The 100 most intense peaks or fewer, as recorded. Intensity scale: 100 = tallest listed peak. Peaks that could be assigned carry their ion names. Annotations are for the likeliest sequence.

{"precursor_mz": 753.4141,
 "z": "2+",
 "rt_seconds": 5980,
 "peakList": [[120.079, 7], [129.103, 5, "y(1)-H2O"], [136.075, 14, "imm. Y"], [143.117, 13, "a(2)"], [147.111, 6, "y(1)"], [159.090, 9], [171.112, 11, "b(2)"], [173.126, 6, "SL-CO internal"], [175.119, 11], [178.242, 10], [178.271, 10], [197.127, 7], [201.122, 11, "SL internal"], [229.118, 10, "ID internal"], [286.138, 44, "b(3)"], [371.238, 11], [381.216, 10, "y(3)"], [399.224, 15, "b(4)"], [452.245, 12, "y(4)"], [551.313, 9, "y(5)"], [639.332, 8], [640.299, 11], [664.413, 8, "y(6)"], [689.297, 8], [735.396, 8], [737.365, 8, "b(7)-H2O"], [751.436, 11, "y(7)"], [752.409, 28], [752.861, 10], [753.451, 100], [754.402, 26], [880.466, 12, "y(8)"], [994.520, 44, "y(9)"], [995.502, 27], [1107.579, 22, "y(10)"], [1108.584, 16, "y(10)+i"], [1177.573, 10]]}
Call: GIDLINESLVAAYK
Conf.: firm
Precursor mass error: -0.0 ppm
Backbone bonds with an ion: 11 of 13
Residues the ladder does not order: G1-I2, A12-Y13

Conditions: The sample: organism: Saccharomyces cerevisiae. Protein digestion was performed with trypsin. Peptides were fragmented with HCD.